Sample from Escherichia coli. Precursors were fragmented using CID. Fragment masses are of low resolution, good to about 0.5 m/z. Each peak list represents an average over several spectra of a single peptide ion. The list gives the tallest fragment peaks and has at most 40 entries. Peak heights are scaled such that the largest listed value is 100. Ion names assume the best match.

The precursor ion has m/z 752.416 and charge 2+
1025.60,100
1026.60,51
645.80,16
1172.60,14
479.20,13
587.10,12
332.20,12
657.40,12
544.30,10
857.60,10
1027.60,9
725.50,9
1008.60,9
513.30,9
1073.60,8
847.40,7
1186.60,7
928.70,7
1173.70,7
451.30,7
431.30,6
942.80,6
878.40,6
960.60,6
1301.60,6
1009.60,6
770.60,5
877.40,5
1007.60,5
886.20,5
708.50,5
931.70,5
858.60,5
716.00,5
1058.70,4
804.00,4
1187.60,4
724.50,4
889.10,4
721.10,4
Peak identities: 431.30 y4 | 544.30 y5 +I | 657.40 y6 +L | 770.60 y7 +L | 857.60 y8 +S | 928.70 y9 +A | 1025.60 y10 +P | 513.30 y10²⁺ | 1172.60 y11 +F | 587.10 y11²⁺ | 1301.60 y12 +E | 332.20 b3 +MAE | 479.20 b4 +F | 847.40 b8 | 960.60 b9 +L | 1073.60 b10 +I | 1186.60 b11 +L | 1007.60 y10-H2O | 1008.60 y10-NH3 | 451.30 a4 | 858.60 y8 M+1 | 1009.60 y10-NH3 M+1 | 1026.60 y10 M+1 | 1173.70 y11 M+1 | 1187.60 b11 M+1
Likeliest peptide: MAEFPASLLILNGK
Probability: 99%
Alternatives: nothing close
Modifications: none; Formula: C69H114N16O19S; Theoretical neutral mass: 1502.8167 Da; Matched intensity: 79%; Bond coverage: 10 of 13; Source protein: Lipid kinase YegS (yegS, P76407); Residues the ladder does not order: M1-A2, N12-K14